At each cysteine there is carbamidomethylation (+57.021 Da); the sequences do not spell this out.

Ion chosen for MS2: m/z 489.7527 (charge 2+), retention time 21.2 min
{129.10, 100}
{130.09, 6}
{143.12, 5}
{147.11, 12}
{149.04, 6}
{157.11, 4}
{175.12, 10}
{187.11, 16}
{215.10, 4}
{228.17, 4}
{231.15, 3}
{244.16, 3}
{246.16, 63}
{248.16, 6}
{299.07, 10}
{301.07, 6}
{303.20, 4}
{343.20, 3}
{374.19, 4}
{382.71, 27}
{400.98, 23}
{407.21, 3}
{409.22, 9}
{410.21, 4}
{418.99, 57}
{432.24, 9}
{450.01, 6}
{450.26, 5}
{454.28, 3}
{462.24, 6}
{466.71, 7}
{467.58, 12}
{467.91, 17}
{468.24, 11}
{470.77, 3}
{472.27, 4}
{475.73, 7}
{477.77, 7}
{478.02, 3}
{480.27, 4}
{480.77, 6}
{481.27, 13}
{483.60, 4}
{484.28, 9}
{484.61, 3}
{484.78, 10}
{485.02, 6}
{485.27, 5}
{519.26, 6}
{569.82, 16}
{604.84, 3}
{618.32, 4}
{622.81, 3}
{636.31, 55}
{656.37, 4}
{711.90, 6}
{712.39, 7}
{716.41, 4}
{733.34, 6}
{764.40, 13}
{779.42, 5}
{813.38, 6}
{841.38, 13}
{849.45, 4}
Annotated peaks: 175.12 y1 +R; 246.16 y2 +A; 636.31 y6; 764.40 y7 +K; 382.71 y7 2+; 432.24 y8 2+ +V; 215.10 b2 +DV; 343.20 b3 +K; 733.34 b7; 157.11 y1-H2O; 374.19 y7-NH3 2+; 187.11 a2
Potential peptides: {"DVKFGADAR": "99%"}
Modifications: none
Molecular formula: C42H67N13O14
Calculated mass: 977.4930 Da
Intensity explained: 31%
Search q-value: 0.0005
Source protein: 60 kDa heat shock protein, mitochondrial (HSPD1, P10809)
Protein positions: 29-37
Organism: Homo sapiens
Precursor neutral mass: 977.491 Da
Order taken from the database: F4-D7

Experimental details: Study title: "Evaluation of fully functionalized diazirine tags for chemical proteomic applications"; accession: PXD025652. The sample was prepared from Homo sapiens. Enzyme used for proteolysis: trypsin. Acquired on Orbitrap Fusion Lumos with HCD.